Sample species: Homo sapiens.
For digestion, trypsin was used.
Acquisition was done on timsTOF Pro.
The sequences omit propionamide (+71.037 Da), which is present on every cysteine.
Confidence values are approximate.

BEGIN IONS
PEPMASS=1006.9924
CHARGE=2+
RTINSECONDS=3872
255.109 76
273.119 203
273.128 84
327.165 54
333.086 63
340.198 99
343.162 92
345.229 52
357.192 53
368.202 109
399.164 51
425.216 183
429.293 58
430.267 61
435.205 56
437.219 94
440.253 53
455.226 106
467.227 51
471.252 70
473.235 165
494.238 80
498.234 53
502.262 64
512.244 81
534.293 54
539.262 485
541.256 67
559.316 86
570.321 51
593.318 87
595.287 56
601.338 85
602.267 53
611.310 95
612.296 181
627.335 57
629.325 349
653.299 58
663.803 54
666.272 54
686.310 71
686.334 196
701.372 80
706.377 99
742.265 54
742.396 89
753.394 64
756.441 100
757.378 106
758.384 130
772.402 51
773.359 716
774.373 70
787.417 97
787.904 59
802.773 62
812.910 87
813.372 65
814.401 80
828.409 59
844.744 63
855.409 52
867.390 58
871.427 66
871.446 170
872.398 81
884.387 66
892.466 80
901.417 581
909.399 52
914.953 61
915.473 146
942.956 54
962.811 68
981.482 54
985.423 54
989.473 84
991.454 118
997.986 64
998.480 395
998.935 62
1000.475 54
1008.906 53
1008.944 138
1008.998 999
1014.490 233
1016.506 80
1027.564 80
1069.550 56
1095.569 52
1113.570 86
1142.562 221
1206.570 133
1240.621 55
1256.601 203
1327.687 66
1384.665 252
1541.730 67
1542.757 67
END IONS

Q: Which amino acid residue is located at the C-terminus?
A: The residue is arginine (R).

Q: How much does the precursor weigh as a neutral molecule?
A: 2011.970 Da [(m/z − 1.00728) × 2].

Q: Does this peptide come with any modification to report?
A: No.

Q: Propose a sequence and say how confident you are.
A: ANSLSGVQNQLQSFNSYR (firm)

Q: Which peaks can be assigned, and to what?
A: 255.109 is b3-H2O | 273.119 is b3 | 425.216 is y3 | 455.226 is b5-H2O | 473.235 is b5 | 512.244 is b6-H2O | 539.262 is y4 | 611.310 is b7-H2O | 612.296 is b7-NH3 | 629.325 is b7 | 686.334 is y5 | 757.378 is b8 | 773.359 is y6 | 814.401 is y14++ | 871.427 is b9 | 884.387 is y7-NH3 | 901.417 is y7 | 981.482 is b10-H2O | 997.986 is precursor-H2O++ | 998.480 is precursor-NH3++ | 1014.490 is y8 | 1142.562 is y9 | 1240.621 is b12 | 1256.601 is y10 | 1384.665 is y11